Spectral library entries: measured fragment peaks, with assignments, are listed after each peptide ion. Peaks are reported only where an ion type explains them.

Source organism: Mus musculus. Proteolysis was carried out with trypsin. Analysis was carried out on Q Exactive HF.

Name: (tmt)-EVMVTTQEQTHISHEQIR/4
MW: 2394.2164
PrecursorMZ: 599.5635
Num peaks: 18
101.071 116 imm Q
104.053 153 imm M
110.072 512 imm H
175.119 260 y1
230.114 113 internal-TQ
230.171 342 cleaved tag
359.213 517 b1
416.263 124 y3
430.286 206 a2
458.282 887 b2
545.304 92 y4
561.330 108 a3
589.323 999 b3
682.365 144 y5
688.390 249 b4
769.397 568 y6
882.481 299 y7
1019.540 162 y8
ID confidence: 99%